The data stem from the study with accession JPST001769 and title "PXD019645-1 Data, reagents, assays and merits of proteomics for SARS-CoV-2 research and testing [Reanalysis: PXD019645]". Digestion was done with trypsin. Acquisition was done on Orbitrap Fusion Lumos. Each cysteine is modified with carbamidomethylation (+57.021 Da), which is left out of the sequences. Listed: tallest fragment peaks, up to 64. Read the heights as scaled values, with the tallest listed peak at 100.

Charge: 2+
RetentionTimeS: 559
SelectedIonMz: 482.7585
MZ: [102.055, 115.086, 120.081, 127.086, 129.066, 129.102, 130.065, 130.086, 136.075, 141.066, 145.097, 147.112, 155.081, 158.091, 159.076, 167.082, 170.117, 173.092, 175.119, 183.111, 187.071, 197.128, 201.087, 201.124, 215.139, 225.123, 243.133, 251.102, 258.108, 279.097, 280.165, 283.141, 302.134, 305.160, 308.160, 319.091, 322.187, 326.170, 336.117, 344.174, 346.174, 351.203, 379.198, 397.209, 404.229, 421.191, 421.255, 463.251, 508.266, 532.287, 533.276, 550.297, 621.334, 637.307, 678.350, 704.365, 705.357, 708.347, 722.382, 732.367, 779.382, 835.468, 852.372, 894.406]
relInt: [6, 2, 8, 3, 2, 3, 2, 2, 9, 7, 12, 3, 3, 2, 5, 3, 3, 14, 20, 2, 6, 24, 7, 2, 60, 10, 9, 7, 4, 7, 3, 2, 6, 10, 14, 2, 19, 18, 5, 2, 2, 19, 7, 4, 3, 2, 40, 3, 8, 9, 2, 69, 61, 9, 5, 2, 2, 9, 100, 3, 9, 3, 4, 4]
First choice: ELTAEVFR, probability 99%
Modified residues: none
Annotation: 722.382: y6, 550.297: y4, 621.334: y5, 215.139: a2, 421.255: y3, 175.119: y1, 322.187: y2, 326.170: b3-H2O, 173.092: int TA, 145.097: int TA-CO, 225.123: b2-H2O, 305.160: y2-NH3, 243.133: b2, 532.287: y4-H2O, 120.081: imm F, 201.087: int AE, 302.134: int TAE, 102.055: a1, 397.209: b4-H2O, 404.229: y3-NH3, 155.081: int TA-H2O, 835.468: y7, 158.091: y1-NH3, 533.276: y4-NH3, 704.365: y6-H2O, 705.357: y6-NH3